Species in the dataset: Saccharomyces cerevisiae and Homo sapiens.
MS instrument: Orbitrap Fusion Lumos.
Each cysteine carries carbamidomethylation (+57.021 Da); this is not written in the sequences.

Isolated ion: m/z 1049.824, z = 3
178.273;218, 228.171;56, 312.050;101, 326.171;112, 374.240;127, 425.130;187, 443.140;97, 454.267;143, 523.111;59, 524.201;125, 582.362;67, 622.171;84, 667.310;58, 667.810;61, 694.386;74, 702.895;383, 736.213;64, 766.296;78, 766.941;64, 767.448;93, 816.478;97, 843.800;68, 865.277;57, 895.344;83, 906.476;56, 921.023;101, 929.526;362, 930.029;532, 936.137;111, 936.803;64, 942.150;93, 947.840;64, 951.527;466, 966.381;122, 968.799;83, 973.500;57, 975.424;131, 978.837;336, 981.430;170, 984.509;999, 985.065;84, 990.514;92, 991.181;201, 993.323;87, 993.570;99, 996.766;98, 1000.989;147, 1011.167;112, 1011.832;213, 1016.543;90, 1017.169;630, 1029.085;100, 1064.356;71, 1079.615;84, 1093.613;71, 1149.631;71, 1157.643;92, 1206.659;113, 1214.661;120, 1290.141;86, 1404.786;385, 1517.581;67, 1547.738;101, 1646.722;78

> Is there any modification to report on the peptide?
Yep: acetylation on the N-terminus, phosphorylation on S1 and phosphorylation on S3.

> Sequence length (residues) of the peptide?
Number of residues: 26.

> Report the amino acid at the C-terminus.
Lysine, symbol K.

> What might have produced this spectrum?
1) (ac)-S(ph)DS(ph)EVNQEAKPEVKPEVKPETHINLK, probability 0.99

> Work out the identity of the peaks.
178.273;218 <?>, 228.171;56 <?>, 312.050;101 <?>, 326.171;112 <internal-PEV>, 374.240;127 <y3+>, 425.130;187 <?>, 443.140;97 <?>, 454.267;143 <internal-KPEV>, 523.111;59 <b4-H3PO4+>, 524.201;125 <?>, 582.362;67 <?>, 622.171;84 <b5-H3PO4+>, 667.310;58 <?>, 667.810;61 <?>, 694.386;74 <y12-NH3++>, 702.895;383 <y12++>, 736.213;64 <b6-H3PO4+>, 766.296;78 <?>, 766.941;64 <y13++>, 767.448;93 <y13++ isotope>, 816.478;97 <y14++>, 843.800;68 <?>, 865.277;57 <?>, 895.344;83 <?>, 906.476;56 <?>, 921.023;101 <?>, 929.526;362 <y16++>, 930.029;532 <y16++ isotope>, 936.137;111 <?>, 936.803;64 <?>, 942.150;93 <?>, 947.840;64 <?>, 951.527;466 <y8+>, 966.381;122 <?>, 968.799;83 <?>, 973.500;57 <?>, 975.424;131 <?>, 978.837;336 <?>, 981.430;170 <?>, 984.509;999 <?>, 985.065;84 <y17-NH3++>, 990.514;92 <?>, 991.181;201 <?>, 993.323;87 <b8-H3PO4+>, 993.570;99 <y17++>, 996.766;98 <?>, 1000.989;147 <?>, 1011.167;112 <?>, 1011.832;213 <?>, 1016.543;90 <?>, 1017.169;630 <parent-H3PO4+++>, 1029.085;100 <y18++>, 1064.356;71 <b9-H3PO4+>, 1079.615;84 <y9+>, 1093.613;71 <y19++>, 1149.631;71 <?>, 1157.643;92 <y20++>, 1206.659;113 <?>, 1214.661;120 <y21++>, 1290.141;86 <?>, 1404.786;385 <y12+>, 1517.581;67 <?>, 1547.738;101 <?>, 1646.722;78 <?>

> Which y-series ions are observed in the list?
y3, y8, y9, y12, y13, y14, y16, y17, y18, y19, y20 and y21.

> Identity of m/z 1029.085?
The signal at m/z 1029.085 corresponds to y18++, namely the last 18 residues (AKPEVKPEVKPETHINLK), charge 2+.